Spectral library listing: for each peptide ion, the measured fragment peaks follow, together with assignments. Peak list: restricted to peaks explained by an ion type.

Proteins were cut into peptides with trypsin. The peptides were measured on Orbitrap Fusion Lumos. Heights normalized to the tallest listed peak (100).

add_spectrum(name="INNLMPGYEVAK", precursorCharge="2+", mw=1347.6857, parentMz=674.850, moz=[104.052, 129.102, 136.075, 147.112, 155.081, 193.096, 200.139, 201.099, 211.107, 218.150, 221.091, 228.134, 229.093, 245.132, 293.113, 314.182, 317.217, 318.143, 324.165, 325.150, 342.176, 350.133, 359.173, 392.182, 427.266, 438.231, 446.259, 447.186, 455.260, 473.215, 546.254, 569.271, 586.299, 609.320, 617.291, 666.343, 745.386, 763.397, 876.422, 894.436, 1007.521, 1104.530, 1121.563, 1235.599], RelativeIntensity=[1.66, 2.04, 2.02, 2.62, 1.91, 1.04, 9.06, 1.29, 5.01, 3.28, 1.05, 29.13, 11.41, 1.03, 1.29, 3.11, 5.90, 6.17, 1.54, 9.91, 43.46, 1.31, 2.86, 1.49, 5.58, 2.93, 4.88, 23.82, 8.48, 3.17, 16.13, 1.22, 2.16, 2.97, 11.41, 6.76, 3.61, 100.00, 2.31, 34.89, 7.18, 1.89, 8.87, 2.39], ion=["imm. M", "y1-H2O", "imm. Y", "y1", "PG internal", "GY-CO internal", "a2", "NN-CO internal", "b2-NH3", "y2", "GY internal", "b2", "NN internal", "LM internal", "YE internal", "a3", "y3", "PGY internal", "b3-H2O", "b3-NH3", "b3", "GYE internal", "NLM internal", "YEV internal", "a4", "b4-NH3", "y4", "PGYE internal", "b4", "NNLM internal", "PGYEV internal", "b5-NH3", "b5", "y5", "PGYEVA internal", "y6", "y7-H2O", "y7", "y8-H2O", "y8", "y9", "y10-NH3", "y10", "y11"])
Match confidence: 99%

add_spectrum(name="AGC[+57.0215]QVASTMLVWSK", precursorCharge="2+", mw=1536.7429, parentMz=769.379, moz=[101.071, 129.066, 129.102, 130.086, 133.043, 147.113, 159.091, 234.144, 289.096, 346.117, 346.180, 388.166, 417.153, 420.224, 445.187, 488.231, 516.224, 519.293, 587.265, 632.376, 763.419, 864.467, 951.489, 1022.533, 1121.608, 1232.643], RelativeIntensity=[6.31, 12.47, 9.23, 7.87, 47.52, 21.04, 31.01, 35.87, 87.04, 15.02, 10.82, 10.97, 27.77, 90.91, 7.65, 7.04, 12.11, 21.58, 6.77, 14.80, 10.37, 10.51, 48.62, 100.00, 36.36, 6.74], ion=["a2", "b2", "y1-H2O", "y1-NH3", "imm. C(cam)", "y1", "imm. W", "y2", "b3", "GC[+57.0215]Q internal", "TML internal", "C[+57.0215]QV internal", "b4", "y3", "GC[+57.0215]QV internal", "a5", "b5", "y4", "b6", "y5", "y6", "y7", "y8", "y9", "y10", "y11-NH3"])
Match confidence: 99%

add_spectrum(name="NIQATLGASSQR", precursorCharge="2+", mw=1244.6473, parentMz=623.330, moz=[101.070, 175.118, 200.139, 228.134, 356.194, 427.229, 548.283, 605.289, 718.385, 819.424, 890.467, 1000.515, 1001.504, 1018.532], RelativeIntensity=[11.55, 14.87, 97.38, 29.00, 20.19, 9.66, 9.55, 95.08, 37.66, 84.97, 100.00, 29.00, 23.74, 89.83], ion=["imm. Q", "y1", "a2", "b2", "b3", "b4", "y5", "y6", "y7", "y8", "y9", "y10-H2O", "y10-NH3", "y10"])
Match confidence: 99%

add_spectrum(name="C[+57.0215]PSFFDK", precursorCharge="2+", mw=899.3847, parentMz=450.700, moz=[120.081, 129.102, 130.086, 133.043, 147.112, 230.096, 240.078, 262.142, 327.111, 345.122, 370.684, 409.208, 474.182, 625.299, 643.306, 740.360], RelativeIntensity=[49.32, 55.50, 47.89, 98.70, 63.59, 17.64, 14.40, 77.67, 15.64, 17.44, 30.20, 60.41, 24.97, 6.68, 100.00, 69.17], ion=["imm. F", "y1-H2O", "y1-NH3", "a1", "y1", "a2", "b2-H2O", "y2", "b3-H2O", "b3", "y6 2+", "y3", "b4-H2O", "y5-H2O", "y5", "y6"])
Match confidence: 99%